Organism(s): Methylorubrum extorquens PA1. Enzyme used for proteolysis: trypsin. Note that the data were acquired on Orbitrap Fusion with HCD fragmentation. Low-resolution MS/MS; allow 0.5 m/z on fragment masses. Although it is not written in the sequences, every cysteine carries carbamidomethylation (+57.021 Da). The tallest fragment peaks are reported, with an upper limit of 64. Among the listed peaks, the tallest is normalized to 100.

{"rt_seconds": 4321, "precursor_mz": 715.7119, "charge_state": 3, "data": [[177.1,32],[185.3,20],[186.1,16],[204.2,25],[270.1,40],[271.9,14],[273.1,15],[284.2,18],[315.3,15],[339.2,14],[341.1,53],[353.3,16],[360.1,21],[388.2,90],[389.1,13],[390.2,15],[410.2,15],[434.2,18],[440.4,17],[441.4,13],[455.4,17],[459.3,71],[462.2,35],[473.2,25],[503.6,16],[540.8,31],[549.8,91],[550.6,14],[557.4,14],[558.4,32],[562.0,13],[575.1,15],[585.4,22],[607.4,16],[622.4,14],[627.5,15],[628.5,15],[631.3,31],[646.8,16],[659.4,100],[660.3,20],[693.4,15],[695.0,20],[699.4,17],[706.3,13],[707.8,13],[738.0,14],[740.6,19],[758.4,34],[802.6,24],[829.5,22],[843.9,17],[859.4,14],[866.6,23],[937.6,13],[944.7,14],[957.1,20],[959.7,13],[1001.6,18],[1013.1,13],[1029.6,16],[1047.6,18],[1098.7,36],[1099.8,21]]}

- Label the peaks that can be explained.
  a2 (177.1); y2 (204.2); y4 (388.2); y4 iso1 (389.1); a5 (434.2); y5 (459.3); b5 (462.2); y12-18(2+) (540.8); y12(2+) (549.8); b6-18 (557.4); y6 (558.4); y13(2+) (585.4); y7 (659.4); y7 iso1 (660.3); y8 (758.4); y9 (829.5); b19(2+) (843.9); y11 (1001.6); b12 (1047.6); y12 (1098.7); y12 iso1 (1099.8)

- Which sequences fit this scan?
  1. GFSGLIASGSVAPGDAVTVAPSGK [99%]

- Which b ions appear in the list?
  b5, b12 and b19.

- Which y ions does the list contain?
  y2, y4, y5, y6, y7, y8, y9, y11, y12 and y13.